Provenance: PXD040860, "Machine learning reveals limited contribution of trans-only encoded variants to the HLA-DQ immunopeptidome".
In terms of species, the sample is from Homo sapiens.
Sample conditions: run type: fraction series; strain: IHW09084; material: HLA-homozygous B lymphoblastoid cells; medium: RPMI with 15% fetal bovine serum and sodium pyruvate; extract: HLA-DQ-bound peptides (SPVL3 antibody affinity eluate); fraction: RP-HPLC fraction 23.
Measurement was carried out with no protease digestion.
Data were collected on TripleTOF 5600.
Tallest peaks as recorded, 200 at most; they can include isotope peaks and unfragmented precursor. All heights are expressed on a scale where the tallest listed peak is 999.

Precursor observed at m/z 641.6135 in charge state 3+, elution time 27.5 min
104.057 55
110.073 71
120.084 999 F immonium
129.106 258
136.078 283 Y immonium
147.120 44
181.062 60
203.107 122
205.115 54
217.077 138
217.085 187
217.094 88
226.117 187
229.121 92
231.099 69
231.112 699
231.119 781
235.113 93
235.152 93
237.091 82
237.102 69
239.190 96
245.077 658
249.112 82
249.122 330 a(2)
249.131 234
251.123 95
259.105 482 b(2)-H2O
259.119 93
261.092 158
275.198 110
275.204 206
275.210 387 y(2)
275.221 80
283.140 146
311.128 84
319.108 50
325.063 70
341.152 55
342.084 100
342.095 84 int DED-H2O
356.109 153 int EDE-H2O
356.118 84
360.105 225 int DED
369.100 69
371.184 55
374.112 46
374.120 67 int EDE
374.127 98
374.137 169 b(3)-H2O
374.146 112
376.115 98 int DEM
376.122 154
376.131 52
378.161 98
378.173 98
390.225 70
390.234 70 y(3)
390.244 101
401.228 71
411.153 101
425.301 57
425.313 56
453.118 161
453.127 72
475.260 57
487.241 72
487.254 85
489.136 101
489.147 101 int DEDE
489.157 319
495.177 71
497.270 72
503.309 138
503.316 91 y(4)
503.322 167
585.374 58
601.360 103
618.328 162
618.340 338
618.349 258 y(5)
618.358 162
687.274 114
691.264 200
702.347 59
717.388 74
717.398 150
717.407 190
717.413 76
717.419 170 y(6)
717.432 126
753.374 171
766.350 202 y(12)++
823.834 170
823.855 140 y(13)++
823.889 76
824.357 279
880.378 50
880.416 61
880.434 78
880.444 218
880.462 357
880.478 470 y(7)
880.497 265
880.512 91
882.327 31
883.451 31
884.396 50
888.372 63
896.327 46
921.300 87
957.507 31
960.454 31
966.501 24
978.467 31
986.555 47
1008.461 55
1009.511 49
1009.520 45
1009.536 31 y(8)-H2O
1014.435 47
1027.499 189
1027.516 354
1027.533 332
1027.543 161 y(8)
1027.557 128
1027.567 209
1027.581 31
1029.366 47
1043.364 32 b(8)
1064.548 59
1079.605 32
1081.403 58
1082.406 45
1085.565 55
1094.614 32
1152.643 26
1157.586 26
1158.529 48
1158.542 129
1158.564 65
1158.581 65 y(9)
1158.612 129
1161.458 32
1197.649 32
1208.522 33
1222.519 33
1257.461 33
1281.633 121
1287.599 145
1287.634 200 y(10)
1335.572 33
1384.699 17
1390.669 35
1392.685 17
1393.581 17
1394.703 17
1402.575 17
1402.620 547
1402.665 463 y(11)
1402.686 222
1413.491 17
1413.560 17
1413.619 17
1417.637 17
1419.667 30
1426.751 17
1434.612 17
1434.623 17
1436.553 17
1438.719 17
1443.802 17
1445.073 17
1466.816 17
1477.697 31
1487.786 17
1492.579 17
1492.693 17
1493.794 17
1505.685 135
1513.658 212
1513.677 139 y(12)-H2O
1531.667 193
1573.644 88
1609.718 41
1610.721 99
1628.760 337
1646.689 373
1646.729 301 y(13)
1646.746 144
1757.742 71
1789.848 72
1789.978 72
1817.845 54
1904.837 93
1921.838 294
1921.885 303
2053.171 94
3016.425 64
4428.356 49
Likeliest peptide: EFDEDEMFYVDLDKK
Estimated confidence: 99%
Mods: none
Chemical formula: C86H123N17O31S
Precursor mass error: -5.5 ppm
Bonds covered: 12 of 14
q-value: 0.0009
Protein: HLA class II histocompatibility antigen, DP alpha 1 chain (HLA-DPA1, P20036)
Observed mass: 1921.819 Da
Residues whose order the peaks leave open: E1-F2